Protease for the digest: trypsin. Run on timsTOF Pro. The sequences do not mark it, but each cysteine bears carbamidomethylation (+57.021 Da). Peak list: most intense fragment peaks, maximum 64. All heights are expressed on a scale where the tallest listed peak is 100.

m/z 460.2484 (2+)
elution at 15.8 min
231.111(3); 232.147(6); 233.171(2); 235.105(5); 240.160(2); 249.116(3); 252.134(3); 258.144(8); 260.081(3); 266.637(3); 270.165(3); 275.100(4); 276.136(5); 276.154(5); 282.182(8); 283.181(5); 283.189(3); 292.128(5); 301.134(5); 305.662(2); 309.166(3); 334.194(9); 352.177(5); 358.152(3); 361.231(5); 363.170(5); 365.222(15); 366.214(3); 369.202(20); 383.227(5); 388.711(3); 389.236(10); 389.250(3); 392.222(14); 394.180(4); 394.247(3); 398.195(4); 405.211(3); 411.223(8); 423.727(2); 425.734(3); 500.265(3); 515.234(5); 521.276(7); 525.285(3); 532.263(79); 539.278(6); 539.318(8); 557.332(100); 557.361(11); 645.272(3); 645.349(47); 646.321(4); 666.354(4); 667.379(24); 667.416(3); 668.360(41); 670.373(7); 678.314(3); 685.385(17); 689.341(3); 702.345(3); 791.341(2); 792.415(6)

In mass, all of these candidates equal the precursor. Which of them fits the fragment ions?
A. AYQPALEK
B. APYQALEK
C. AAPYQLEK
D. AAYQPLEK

A, i.e. AYQPALEK. Matched ions (b and y): 6 for A, 2 for B, 2 for C and 2 for D.

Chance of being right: 90%
Interpreted peaks: y2 = 276.154; y3 = 389.236; y5 = 557.332; y6 = 685.385; b2 = 235.105; b3 = 363.170; y2-H2O = 258.144; y5-H2O = 539.318; y5-H2O^2 = 270.165; y6-H2O = 667.379; y6-NH3 = 668.360; y6-H2O^2 = 334.194; int. PAL = 282.182; int. PALE = 411.223
Likely interfering peptide: GAFIYHGR, 2+, precursor 460.74. Ions: y4 = 532.263; y5 = 645.349; b6 = 689.341; y6 = 792.415